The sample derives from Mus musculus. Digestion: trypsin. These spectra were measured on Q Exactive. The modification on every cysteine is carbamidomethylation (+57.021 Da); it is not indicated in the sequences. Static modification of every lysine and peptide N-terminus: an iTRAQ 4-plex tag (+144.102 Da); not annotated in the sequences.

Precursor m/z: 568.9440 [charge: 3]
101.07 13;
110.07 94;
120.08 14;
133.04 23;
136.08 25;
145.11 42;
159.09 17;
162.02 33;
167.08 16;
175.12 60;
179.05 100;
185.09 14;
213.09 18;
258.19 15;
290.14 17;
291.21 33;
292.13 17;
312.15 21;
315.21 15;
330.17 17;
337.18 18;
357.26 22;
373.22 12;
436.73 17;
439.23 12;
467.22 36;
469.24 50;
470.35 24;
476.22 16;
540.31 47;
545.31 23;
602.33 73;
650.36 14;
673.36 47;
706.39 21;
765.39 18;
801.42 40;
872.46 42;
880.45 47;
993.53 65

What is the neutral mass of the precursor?
Result 1703.810 Da; calc: (m/z − 1.00728) × 3.

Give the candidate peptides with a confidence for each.
1. AVTEGAQAVEEPSIC, 0.99

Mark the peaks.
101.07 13 imm Q;
110.07 94 unassigned;
120.08 14 unassigned;
133.04 23 imm C(cam);
136.08 25 unassigned;
145.11 42 tag ion;
159.09 17 unassigned;
162.02 33 unassigned;
167.08 16 unassigned;
175.12 60 unassigned;
179.05 100 y1;
185.09 14 unassigned;
213.09 18 unassigned;
258.19 15 unassigned;
290.14 17 unassigned;
291.21 33 unassigned;
292.13 17 y2;
312.15 21 int. VTE-H2O;
315.21 15 b2;
330.17 17 int. VTE;
337.18 18 unassigned;
357.26 22 unassigned;
373.22 12 unassigned;
436.73 17 unassigned;
439.23 12 unassigned;
467.22 36 unassigned;
469.24 50 unassigned;
470.35 24 unassigned;
476.22 16 y4;
540.31 47 unassigned;
545.31 23 b4;
602.33 73 b5;
650.36 14 unassigned;
673.36 47 b6;
706.39 21 unassigned;
765.39 18 unassigned;
801.42 40 b7;
872.46 42 b8;
880.45 47 unassigned;
993.53 65 unassigned

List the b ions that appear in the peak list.
b2, b4, b5, b6, b7 and b8.

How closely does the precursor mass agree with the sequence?
Calculated m/z: 568.9459; error: -3.3 ppm.

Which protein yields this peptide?
NADH-ubiquinone oxidoreductase 75 kDa subunit, mitochondrial (Ndufs1, Q91VD9), residues 713 to 727.